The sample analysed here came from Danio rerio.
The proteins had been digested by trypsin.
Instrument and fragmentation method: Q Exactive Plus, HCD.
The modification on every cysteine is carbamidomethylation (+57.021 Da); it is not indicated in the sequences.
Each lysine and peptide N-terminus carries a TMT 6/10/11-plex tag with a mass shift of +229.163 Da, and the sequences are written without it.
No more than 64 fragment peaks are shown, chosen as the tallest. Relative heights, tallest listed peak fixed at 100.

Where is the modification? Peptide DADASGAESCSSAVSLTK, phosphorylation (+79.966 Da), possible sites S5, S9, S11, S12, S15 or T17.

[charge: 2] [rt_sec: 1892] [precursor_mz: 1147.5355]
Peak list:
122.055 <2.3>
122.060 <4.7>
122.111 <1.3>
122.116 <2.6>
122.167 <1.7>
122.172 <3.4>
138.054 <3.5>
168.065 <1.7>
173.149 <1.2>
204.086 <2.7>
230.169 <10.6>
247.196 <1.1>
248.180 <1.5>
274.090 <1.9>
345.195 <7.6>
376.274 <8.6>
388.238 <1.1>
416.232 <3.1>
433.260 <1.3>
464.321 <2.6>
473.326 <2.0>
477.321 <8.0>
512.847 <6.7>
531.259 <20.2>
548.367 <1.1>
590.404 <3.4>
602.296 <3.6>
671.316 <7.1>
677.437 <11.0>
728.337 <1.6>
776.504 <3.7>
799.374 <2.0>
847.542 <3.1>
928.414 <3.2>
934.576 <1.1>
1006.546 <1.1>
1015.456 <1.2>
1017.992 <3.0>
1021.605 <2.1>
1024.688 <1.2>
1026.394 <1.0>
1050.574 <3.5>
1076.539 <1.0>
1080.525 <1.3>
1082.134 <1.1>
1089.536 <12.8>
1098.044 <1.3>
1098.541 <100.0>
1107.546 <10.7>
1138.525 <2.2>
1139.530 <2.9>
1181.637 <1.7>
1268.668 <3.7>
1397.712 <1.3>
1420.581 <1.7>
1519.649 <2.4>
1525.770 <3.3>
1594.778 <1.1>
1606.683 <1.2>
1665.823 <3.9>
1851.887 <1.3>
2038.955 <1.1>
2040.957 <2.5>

It sits on S5: DADAS[Phospho]GAESCSSAVSLTK. Putting the modification on S5 matches y10 at 1268.668, y11 at 1397.712 and y13 at 1525.770; putting it on S9 does not. It is S5, and not S11, that fits y8 at 1021.605, y10 at 1268.668 and y13 at 1525.770. Placement on S5 fits y8 at 1021.605, y10 at 1268.668 and y13 at 1525.770; placement on S12 does not.

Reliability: 0.99
Fragment matches:
- 1098.541: p-H3PO4²⁺
- 531.259: b3
- 677.437: y4
- 230.169: whole tag
- 376.274: y1
- 477.321: y2
- 345.195: b1
- 671.316: b5-H3PO4
- 1665.823: y15-H3PO4
- 1268.668: y10
- 776.504: y5
- 602.296: b4
- 590.404: y3
- 1525.770: y13
- 928.414: b8-H3PO4
- 416.232: b2
- 847.542: y6
- 1519.649: b14-H3PO4
- 1138.525: p-H2O²⁺
- 1021.605: y8
- 799.374: b7-H3PO4
- 1181.637: y9
- 1420.581: b13-H3PO4
- 728.337: b6-H3PO4
- 1397.712: y11
- 1851.887: y17-H3PO4
- 1606.683: b15-H3PO4
- 1015.456: b9-H3PO4
- 1594.778: y14-H3PO4
- 388.238: a2
- 934.576: y7
- 1026.394: b8